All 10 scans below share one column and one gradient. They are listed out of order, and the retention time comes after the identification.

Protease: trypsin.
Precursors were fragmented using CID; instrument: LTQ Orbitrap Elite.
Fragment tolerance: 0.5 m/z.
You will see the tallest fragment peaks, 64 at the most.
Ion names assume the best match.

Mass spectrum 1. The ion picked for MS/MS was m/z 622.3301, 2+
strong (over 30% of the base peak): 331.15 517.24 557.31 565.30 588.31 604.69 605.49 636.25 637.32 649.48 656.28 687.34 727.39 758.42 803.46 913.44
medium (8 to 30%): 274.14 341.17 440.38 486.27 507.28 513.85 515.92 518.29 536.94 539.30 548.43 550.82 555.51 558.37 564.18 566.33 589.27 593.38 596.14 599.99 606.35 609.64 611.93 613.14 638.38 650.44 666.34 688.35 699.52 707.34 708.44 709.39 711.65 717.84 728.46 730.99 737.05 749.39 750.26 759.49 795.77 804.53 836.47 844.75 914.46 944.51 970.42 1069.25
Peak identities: 274.14 (y2), 331.15 (y3), 517.24 (y4), 588.31 (y5), 687.34 (y6), 758.42 (y7), 944.51 (y8), 486.27 (b4), 557.31 (b5), 656.28 (b6), 727.39 (b7), 913.44 (b8), 970.42 (b9), 539.30 (b5-18), 709.39 (b7-18), 518.29 (y4 iso1), 558.37 (b5 iso1), 589.27 (y5 iso1), 688.35 (y6 iso1), 728.46 (b7 iso1), 759.49 (y7 iso1), 914.46 (b8 iso1)
Rank 1: LGEWAVAWGVR
Probability: 0.99
Close rivals: -
Eluted at 73.1 min

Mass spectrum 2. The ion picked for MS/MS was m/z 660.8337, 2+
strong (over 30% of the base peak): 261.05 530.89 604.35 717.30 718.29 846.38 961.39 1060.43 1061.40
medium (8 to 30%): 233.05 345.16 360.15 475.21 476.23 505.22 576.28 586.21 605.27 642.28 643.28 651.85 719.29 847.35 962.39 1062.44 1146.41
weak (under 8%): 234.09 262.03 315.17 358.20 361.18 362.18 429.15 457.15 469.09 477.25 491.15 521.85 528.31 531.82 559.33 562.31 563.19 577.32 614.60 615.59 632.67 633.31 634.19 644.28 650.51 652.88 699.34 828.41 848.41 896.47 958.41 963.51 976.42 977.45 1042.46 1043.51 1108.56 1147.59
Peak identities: 345.16 (y2), 476.23 (y3), 563.19 (y4), 717.30 (y6), 846.38 (y7), 961.39 (y8), 1060.43 (y9), 530.89 (y9^2), 261.05 (b2), 360.15 (b3), 475.21 (b4), 976.42 (b9), 1146.41 (b10), 642.28 (y5-18), 699.34 (y6-18), 1042.46 (y9-18), 1043.51 (y9-17), 457.15 (b4-18), 586.21 (b5-18), 958.41 (b9-18), 233.05 (a2), 576.28 (a5), 633.31 (a6), 604.35 (y10^2 or b5), 643.28 (b6-18 or y5-17), 651.85 (parent-18^2), 361.18 (b3 iso1), 477.25 (y3 iso1), 718.29 (y6 iso1), 847.35 (y7 iso1), 962.39 (y8 iso1), 977.45 (b9 iso1), 1061.40 (y9 iso1), 1147.59 (b10 iso1)
Rank 1: IFVDEGPSMK[+42.0106]R
Probability: 0.99
Close rivals: -
Eluted at 45.9 min

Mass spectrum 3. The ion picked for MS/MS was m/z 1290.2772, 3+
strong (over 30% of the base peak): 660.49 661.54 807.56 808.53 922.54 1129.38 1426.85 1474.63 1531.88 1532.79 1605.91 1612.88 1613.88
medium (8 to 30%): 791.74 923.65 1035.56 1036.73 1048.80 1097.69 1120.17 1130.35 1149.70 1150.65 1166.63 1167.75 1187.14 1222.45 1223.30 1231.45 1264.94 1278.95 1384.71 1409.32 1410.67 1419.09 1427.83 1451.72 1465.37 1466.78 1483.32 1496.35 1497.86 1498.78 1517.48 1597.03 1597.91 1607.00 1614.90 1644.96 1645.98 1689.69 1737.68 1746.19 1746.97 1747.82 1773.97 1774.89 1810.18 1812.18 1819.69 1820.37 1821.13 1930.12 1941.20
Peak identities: 660.49 (y6), 807.56 (y7), 922.54 (y8), 1035.56 (y9), 1166.63 (y10), 1410.67 (y12), 1497.86 (y13), 1773.97 (y15), 1930.12 (y17), 1129.38 (y20^2), 1222.45 (y21^2), 1517.48 (y26^2), 1149.70 (b10), 1426.85 (b12), 1612.88 (b13), 1048.80 (b18^2), 791.74 (b20^3), 1474.63 (b25^2), 1531.88 (b26^2), 1689.69 (b29^2), 1746.19 (b30^2), 1819.69 (b31^2), 1120.17 (y20-18^2), 1465.37 (b25-18^2), 1644.96 (y14 or b28-18^2), 661.54 (y6 iso1), 808.53 (y7 iso1), 923.65 (y8 iso1), 1036.73 (y9 iso1), 1167.75 (y10 iso1), 1427.83 (b12 iso1), 1498.78 (y13 iso1), 1613.88 (b13 iso1), 1774.89 (y15 iso1)
Rank 1: LTK[+42.0106]GQEHALENYWPVMGVEFSEDMLDFPALFGR
Probability: 0.98
Close rivals: -
Eluted at 113.6 min

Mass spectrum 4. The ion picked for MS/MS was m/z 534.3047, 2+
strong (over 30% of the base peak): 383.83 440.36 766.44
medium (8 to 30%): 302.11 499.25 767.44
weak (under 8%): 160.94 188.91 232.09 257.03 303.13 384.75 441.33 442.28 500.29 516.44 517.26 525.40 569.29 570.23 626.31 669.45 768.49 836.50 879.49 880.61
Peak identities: 232.09 (y2), 442.28 (y4), 499.25 (y5), 766.44 (y7), 383.83 (y7^2), 440.36 (y8^2), 188.91 (b2), 302.11 (b3), 569.29 (b5), 626.31 (b6), 836.50 (b8), 500.29 (y5 iso1), 570.23 (b5 iso1), 767.44 (y7 iso1)
Rank 1: GMLPK[+42.0106]GPLGR
Probability: 0.99
Close rivals: -
Eluted at 49.4 min

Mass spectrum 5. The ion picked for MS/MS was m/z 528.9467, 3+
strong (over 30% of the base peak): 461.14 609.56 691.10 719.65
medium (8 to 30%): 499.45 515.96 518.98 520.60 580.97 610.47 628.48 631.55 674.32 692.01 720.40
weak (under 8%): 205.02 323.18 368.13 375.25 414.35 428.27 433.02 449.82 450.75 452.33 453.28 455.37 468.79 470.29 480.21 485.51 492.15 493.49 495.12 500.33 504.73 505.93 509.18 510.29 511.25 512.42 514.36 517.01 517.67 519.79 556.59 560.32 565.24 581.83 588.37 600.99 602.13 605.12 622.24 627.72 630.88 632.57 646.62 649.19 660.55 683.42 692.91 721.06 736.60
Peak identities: 428.27 (y3), 499.45 (y8^2), 580.97 (y9^2), 609.56 (y10^2), 691.10 (y11^2), 461.14 (y11^3), 719.65 (y12^2), 205.02 (b2), 368.13 (b3), 588.37 (b5)
Rank 1: FGYGYVNLKDRPR
Probability: 0.99
Close rivals: -
Eluted at 44.7 min

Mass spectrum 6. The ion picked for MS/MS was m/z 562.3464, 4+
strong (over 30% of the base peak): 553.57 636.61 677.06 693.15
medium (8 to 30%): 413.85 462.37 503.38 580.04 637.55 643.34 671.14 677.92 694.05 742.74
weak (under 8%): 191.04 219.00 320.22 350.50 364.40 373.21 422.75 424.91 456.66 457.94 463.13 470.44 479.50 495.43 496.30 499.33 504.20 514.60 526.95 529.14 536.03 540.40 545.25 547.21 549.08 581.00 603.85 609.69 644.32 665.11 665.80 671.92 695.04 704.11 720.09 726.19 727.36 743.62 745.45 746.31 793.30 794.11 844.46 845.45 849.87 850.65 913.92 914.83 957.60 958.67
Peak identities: 503.38 (y4), 580.04 (y10^2), 636.61 (y11^2), 693.15 (y12^2), 462.37 (y12^3), 742.74 (y13^2), 643.34 (y17^3), 677.06 (y18^3), 219.00 (b2), 320.22 (b3), 745.45 (b7-18), 844.46 (b8-18), 191.04 (a2), 671.14 (y18-18^3 or y18-17^3), 504.20 (y4 iso1), 746.31 (b7-18 iso1)
Rank 1: AFTTQLTVLLMLVAKLSRLK
Probability: 0.99
Close rivals: -
Eluted at 113.4 min

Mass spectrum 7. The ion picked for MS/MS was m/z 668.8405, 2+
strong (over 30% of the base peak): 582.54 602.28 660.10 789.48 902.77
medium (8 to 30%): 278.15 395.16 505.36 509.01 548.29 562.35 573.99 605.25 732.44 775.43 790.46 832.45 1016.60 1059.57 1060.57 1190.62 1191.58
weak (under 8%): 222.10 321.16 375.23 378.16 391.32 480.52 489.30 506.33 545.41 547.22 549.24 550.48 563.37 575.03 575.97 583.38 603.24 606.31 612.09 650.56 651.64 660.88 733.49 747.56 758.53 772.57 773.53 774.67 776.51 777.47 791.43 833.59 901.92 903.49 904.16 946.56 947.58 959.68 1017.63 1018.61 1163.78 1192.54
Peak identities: 278.15 (y2), 391.32 (y3), 505.36 (y4), 562.35 (y5), 732.44 (y7), 789.48 (y8), 395.16 (y8^2), 959.68 (y9), 480.52 (y9^2), 1016.60 (y10), 509.01 (y10^2), 582.54 (y11^2), 321.16 (b2), 378.16 (b3), 548.29 (b4), 605.25 (b5), 775.43 (b7), 832.45 (b8), 946.56 (b9), 1059.57 (b10), 1190.62 (b11), 545.41 (y5-17), 660.10 (parent-18^2), 506.33 (y4 iso1), 549.24 (b4 iso1), 563.37 (y5 iso1), 606.31 (b5 iso1), 733.49 (y7 iso1), 776.51 (b7 iso1), 790.46 (y8 iso1), 833.59 (b8 iso1), 947.58 (b9 iso1), 1017.63 (y10 iso1), 1060.57 (b10 iso1), 1191.58 (b11 iso1)
Rank 1: [+42.0106]-MFGK[+42.0106]GGLGNLMK
Probability: 0.99
Close rivals: -
Eluted at 91.0 min

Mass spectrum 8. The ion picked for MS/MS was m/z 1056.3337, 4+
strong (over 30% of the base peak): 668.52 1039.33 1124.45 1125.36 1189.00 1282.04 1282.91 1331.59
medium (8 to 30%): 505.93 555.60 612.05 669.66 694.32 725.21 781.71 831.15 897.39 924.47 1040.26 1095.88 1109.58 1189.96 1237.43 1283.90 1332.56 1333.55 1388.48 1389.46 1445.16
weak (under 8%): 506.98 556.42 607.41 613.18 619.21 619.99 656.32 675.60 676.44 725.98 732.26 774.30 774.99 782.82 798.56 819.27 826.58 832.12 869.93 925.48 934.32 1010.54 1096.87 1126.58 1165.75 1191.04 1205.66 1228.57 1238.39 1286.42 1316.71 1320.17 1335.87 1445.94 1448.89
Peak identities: 1039.33 (y18^2), 1095.88 (y19^2), 1124.45 (y20^2), 1189.00 (y21^2), 1282.04 (y22^2), 1331.59 (y23^2), 656.32 (b6), 897.39 (b9), 1010.54 (b10), 505.93 (b10^2), 1109.58 (b11), 555.60 (b11^2), 612.05 (b12^2), 668.52 (b13^2), 1448.89 (b14), 781.71 (b15^2), 831.15 (b16^2), 924.47 (b17^2)
Rank 1: AGHTC[+57.0215]EAAVIVILILVWEGIPLSLADKLYSELTETLRK
Probability: 0.99
Close rivals: -
Eluted at 114.4 min

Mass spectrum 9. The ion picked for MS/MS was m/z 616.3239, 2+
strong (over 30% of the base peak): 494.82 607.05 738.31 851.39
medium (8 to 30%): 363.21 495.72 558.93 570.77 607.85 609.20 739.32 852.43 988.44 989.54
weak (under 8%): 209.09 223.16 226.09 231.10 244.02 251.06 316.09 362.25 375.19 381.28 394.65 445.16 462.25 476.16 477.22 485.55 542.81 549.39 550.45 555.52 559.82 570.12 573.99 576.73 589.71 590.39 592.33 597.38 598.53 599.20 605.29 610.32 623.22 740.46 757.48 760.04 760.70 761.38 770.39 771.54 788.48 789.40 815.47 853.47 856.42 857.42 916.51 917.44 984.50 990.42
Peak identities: 375.19 (y3), 462.25 (y4), 609.20 (y5), 738.31 (y6), 851.39 (y7), 988.44 (y8), 494.82 (y8^2), 558.93 (y9^2), 381.28 (b3), 623.22 (b5), 770.39 (b6), 857.42 (b7), 445.16 (y4-17), 592.33 (y5-17), 226.09 (b2-18), 363.21 (b3-18), 476.16 (b4-18), 605.29 (b5-18), 607.05 (parent-18^2), 610.32 (y5 iso1), 739.32 (y6 iso1), 852.43 (y7 iso1), 989.54 (y8 iso1)
Rank 1: DKHLEFSSLR
Probability: 0.99
Close rivals: -
Eluted at 31.6 min

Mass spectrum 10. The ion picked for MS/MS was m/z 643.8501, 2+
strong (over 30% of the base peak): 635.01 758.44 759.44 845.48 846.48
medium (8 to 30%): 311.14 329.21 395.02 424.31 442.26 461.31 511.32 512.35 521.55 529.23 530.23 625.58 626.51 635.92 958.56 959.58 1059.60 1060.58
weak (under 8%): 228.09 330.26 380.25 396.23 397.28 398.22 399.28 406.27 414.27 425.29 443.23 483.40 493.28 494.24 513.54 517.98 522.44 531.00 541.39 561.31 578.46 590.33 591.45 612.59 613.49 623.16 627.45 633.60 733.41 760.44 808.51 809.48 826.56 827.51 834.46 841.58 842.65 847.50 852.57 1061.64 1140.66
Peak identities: 461.31 (y4), 590.33 (y5), 758.44 (y7), 845.48 (y8), 958.56 (y9), 1059.60 (y10), 228.09 (b2), 329.21 (b3), 442.26 (b4), 529.23 (b5), 626.51 (b6), 826.56 (b8), 1140.66 (b11), 521.55 (y10-18^2), 311.14 (b3-18), 424.31 (b4-18), 511.32 (b5-18), 808.51 (b8-18), 809.48 (b8-17), 635.01 (parent-18^2), 627.45 (b6 iso1), 759.44 (y7 iso1), 846.48 (y8 iso1), 959.58 (y9 iso1), 1060.58 (y10 iso1)
Rank 1: LNTLSPAEGSK[+42.0106]K
Probability: 0.98
Close rivals: -
Eluted at 26.7 min